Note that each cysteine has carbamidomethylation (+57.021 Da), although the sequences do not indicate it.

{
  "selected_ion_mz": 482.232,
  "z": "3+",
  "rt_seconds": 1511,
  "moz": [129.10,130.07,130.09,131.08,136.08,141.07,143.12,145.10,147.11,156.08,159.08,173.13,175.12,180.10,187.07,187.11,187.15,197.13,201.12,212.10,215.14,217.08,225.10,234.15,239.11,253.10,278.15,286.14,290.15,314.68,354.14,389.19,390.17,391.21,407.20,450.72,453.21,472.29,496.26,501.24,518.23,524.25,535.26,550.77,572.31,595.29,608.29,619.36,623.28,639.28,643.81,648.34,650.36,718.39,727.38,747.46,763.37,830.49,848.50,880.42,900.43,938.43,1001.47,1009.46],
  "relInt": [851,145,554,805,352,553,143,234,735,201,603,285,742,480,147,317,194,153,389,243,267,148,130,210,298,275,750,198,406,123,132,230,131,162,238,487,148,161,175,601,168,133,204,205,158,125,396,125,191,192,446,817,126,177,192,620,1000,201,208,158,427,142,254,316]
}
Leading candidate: GTADVTHDLQEMK [0.99]
PTMs: none
Molecular formula: C59H97N17O23S
Explained intensity: 62%
Bonds covered: 11 of 12
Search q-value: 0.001
From protein: Solute carrier family 2, facilitated glucose transporter member 1 (SLC2A1, P11166)
Protein's organism: Homo sapiens
Neutral mass: 1443.674 Da
Order not shown by the fragments: G1-T2
What each peak is: 129.10 is y1-H2O, 130.09 is y1-NH3, 131.08 is a2, 141.07 is b2-H2O, 147.11 is y1, 159.08 is b2, 173.13 is internal-VT-CO, 187.07 is internal-AD, 201.12 is internal-VT, 212.10 is b3-H2O, 225.10 is internal-HD-CO, 239.11 is internal-TH, 253.10 is internal-HD, 278.15 is y2, 286.14 is internal-ADV, 354.14 is internal-THD, 389.19 is y3-H2O, 390.17 is y3-NH3, 407.20 is y3, 450.72 is y7 2+, 501.24 is y8 2+, 518.23 is y4-NH3, 535.26 is y4, 550.77 is y9 2+, 608.29 is y10 2+, 643.81 is y11 2+, 648.34 is y5, 763.37 is y6, 900.43 is y7, 1001.47 is y8

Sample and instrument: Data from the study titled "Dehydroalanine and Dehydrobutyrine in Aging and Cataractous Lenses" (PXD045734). This sample is of Homo sapiens origin. The study quantifies dehydroalanine and dehydrobutyrine modifications on human lens proteins as a function of donor age and age-related nuclear cataract. Lenses from donors of different age groups, with or without cataract, were dissected into regions and fractionated by solubility before label-free proteomics. Recorded for this sample: material: lens fiber cells; extract: urea-insoluble fraction. The enzyme used for digestion was trypsin. Spectra from Q Exactive, fragmentation method HCD.